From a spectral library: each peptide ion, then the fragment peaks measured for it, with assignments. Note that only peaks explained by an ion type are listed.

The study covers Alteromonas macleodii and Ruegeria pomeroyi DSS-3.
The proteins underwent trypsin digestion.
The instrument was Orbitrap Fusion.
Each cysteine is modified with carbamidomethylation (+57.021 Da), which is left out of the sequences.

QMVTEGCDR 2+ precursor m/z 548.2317
175.119	55	y1
201.123	5	VT internal
203.102	8	TE-CO internal
213.087	4	TE-H2O internal
231.098	10	TE internal
232.112	22	a2
242.096	47	b2-H2O
243.080	9	b2-NH3
260.108	16	b2
273.121	4	y2-NH3
341.165	12	b3-H2O
342.148	12	b3-NH3
359.174	5	b3
443.196	5	b4-NH3
490.171	4	y4-NH3
507.199	84	y4
539.226	45	prec-H2O 2+
539.720	20	prec-NH3 2+
618.228	9	y5-H2O
636.242	40	y5
719.273	5	y6-H2O
737.288	100	y6
836.358	79	y7
967.397	10	y8
Match confidence: near certain

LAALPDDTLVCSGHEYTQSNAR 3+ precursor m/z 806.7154
157.133	25	a2
175.119	4	y1
185.092	3	PD-CO internal
185.128	79	b2
211.144	10	LP internal
213.086	6	PD internal
256.165	100	b3
328.113	21	PDD internal
341.254	15	a4
369.249	5	b4
429.161	13	PDDT internal
447.230	7	y4
542.244	15	PDDTL internal
575.289	4	y5
641.312	7	PDDTLV internal
676.335	9	y6
705.294	7	y12 2+
754.829	8	y13 2+
811.371	5	y14 2+
839.398	14	y7
861.896	6	y15 2+
919.409	7	y16 2+
968.439	13	y8
976.923	6	y17 2+
1016.444	4	y18-H2O 2+
1016.941	7	y18-NH3 2+
1025.449	47	y18 2+
1105.500	8	y9
1162.521	12	y10
1249.553	15	y11
1392.566	4	y12-NH3
1409.584	35	y12
1508.651	16	y13
1621.738	3	y14
Match confidence: near certain

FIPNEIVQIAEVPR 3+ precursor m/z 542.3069
173.092	4	AE-CO internal
175.119	15	y1
184.107	5	PN-CO internal
185.128	5	IA internal
197.128	7	VP internal
201.086	9	AE internal
212.103	37	PN internal
228.134	10	VQ internal
233.164	84	a2
244.092	7	NE internal
255.145	27	y2-NH3
261.159	15	b2
272.171	29	y2
341.145	84	PNE internal
357.176	8	NEI internal
371.239	40	y3
397.729	10	y7-H2O 2+
454.229	50	IPNE internal
482.271	6	y4-H2O
500.282	48	y4
553.297	24	PNEIV internal
571.319	100	y5
601.297	12	b5
681.354	20	PNEIVQ internal
684.402	51	y6
714.385	9	b6
794.445	7	y7-H2O
795.438	13	b7-H2O
812.462	33	y7
911.529	32	y8
1024.609	10	y9
1153.654	8	y10
1267.705	6	y11
Match confidence: near certain

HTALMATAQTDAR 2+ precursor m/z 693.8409
173.092	5	TA internal
175.119	26	y1
211.120	20	a2
221.103	12	b2-H2O
239.114	92	b2
246.156	100	y2
292.140	7	b3-H2O
310.151	18	b3
405.225	7	b4-H2O
423.234	27	b4
554.274	5	b5
661.322	11	y6
684.834	30	prec-H2O 2+
685.338	47	prec-H2O 2+ isotope
833.410	35	y8
964.451	41	y9
1077.539	31	y10
1148.570	70	y11
1249.625	33	y12
Match confidence: near certain

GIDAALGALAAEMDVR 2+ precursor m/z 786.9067
171.113	16	b2
175.119	27	y1
242.150	16	ALG internal
258.108	19	DAA internal
274.187	83	y2
286.139	30	b3
313.187	12	AALG internal
357.177	15	b4
400.220	16	a5
428.213	32	b5
520.254	12	y4
720.335	25	y6
791.371	44	y7
904.453	34	y8
1032.514	100	y10
1145.597	51	y11
1216.635	19	y12
Match confidence: near certain